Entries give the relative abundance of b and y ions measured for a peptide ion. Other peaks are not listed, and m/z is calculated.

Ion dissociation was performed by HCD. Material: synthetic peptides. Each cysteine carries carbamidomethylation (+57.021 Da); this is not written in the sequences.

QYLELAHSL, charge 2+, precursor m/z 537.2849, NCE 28
m/z 669.357 (I 100) = y6, m/z 540.314 (I 89) = y5
m/z 782.441 (I 89) = y7, m/z 356.193 (I 54) = y3
m/z 427.230 (I 48) = y4, m/z 110.071 (I 29) = imm(H)
m/z 405.213 (I 25) = b3, m/z 219.134 (I 24) = y2
m/z 292.129 (I 23) = b2, m/z 471.738 (I 20) = b8(2+)
m/z 132.102 (I 20) = y1, m/z 391.724 (I 17) = y7(2+)
m/z 945.504 (I 17) = y8

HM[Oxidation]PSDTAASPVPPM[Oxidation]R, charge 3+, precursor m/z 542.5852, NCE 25
m/z 516.260 (I 100) = y4, m/z 712.381 (I 84) = y6
m/z 356.694 (I 43) = y6(2+), m/z 756.298 (I 42) = b7
m/z 258.634 (I 40) = y4(2+), m/z 827.335 (I 36) = b8
m/z 914.367 (I 35) = b9, m/z 414.171 (I 30) = b8(2+)
m/z 378.653 (I 23) = b7(2+), m/z 457.687 (I 19) = b9(2+)
m/z 799.413 (I 17) = y7, m/z 400.210 (I 16) = y7(2+)
m/z 685.261 (I 13) = b6, m/z 615.328 (I 12) = y5
m/z 285.102 (I 8) = b2, m/z 870.450 (I 6) = y8
m/z 506.214 (I 6) = b10(2+), m/z 1110.488 (I 5) = b11
m/z 343.134 (I 4) = b6(2+), m/z 584.213 (I 2) = b5
m/z 419.207 (I 2) = y3, m/z 308.168 (I 1) = y5(2+)

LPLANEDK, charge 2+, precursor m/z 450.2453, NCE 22
m/z 393.703 (I 100) = y7(2+), m/z 689.346 (I 16) = y6
m/z 786.399 (I 13) = y7, m/z 211.144 (I 9) = b2
m/z 576.262 (I 8) = y5, m/z 262.140 (I 4) = y2
m/z 345.177 (I 2) = y6(2+), m/z 505.225 (I 2) = y4
m/z 638.351 (I 2) = b6, m/z 324.228 (I 2) = b3
m/z 147.113 (I 2) = y1, m/z 753.378 (I 1) = b7
m/z 395.265 (I 1) = b4, m/z 391.182 (I 1) = y3
m/z 509.308 (I 1) = b5

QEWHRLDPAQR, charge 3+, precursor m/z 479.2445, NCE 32
m/z 471.267 (I 100) = y4, m/z 589.812 (I 24) = y9(2+)
m/z 496.773 (I 21) = y8(2+), m/z 428.243 (I 14) = y7(2+)
m/z 175.119 (I 10) = y1, m/z 654.334 (I 6) = y10(2+)
m/z 236.137 (I 5) = y4(2+), m/z 303.178 (I 4) = y2
m/z 586.294 (I 4) = y5, m/z 258.108 (I 3) = b2
m/z 374.215 (I 3) = y3, m/z 699.378 (I 3) = y6
m/z 483.233 (I 1) = b7(2+), m/z 567.278 (I 1) = b9(2+)
m/z 444.188 (I 1) = b3, m/z 425.720 (I 1) = b6(2+)
m/z 631.307 (I 1) = b10(2+), m/z 1133.549 (I 1) = b9

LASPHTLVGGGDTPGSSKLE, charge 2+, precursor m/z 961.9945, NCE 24
m/z 826.418 (I 100) = y17(2+), m/z 1104.517 (I 85) = y12
m/z 717.378 (I 81) = y7, m/z 869.934 (I 71) = y18(2+)
m/z 1105.564 (I 57) = b12, m/z 1206.611 (I 55) = b13
m/z 819.472 (I 52) = b8, m/z 888.468 (I 48) = b19(2+)
m/z 818.425 (I 47) = y8, m/z 1203.585 (I 45) = y13
m/z 720.404 (I 36) = b7, m/z 1047.495 (I 24) = y11
m/z 607.320 (I 23) = b6, m/z 831.926 (I 18) = b18(2+)
m/z 506.272 (I 18) = b5, m/z 1417.717 (I 15) = y15
m/z 876.494 (I 14) = b9, m/z 777.892 (I 14) = y16(2+)
m/z 389.239 (I 12) = y3, m/z 1316.669 (I 12) = y14

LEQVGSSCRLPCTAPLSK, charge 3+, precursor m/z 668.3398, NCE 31
m/z 767.379 (I 100) = y14(2+), m/z 816.913 (I 45) = y15(2+)
m/z 880.943 (I 33) = y16(2+), m/z 371.193 (I 30) = b3
m/z 444.282 (I 28) = y4, m/z 243.134 (I 23) = b2
m/z 873.450 (I 15) = y8, m/z 738.869 (I 15) = y13(2+)
m/z 234.145 (I 13) = y2, m/z 695.352 (I 12) = y12(2+)
m/z 945.464 (I 10) = y17(2+), m/z 651.836 (I 6) = y11(2+)
m/z 515.319 (I 4) = y5, m/z 147.113 (I 4) = y1
m/z 437.229 (I 4) = y8(2+), m/z 470.261 (I 4) = b4
m/z 616.366 (I 3) = y6, m/z 571.821 (I 3) = y10(2+)
m/z 776.397 (I 3) = y7, m/z 694.326 (I 1) = b12(2+)
m/z 222.644 (I 1) = y4(2+)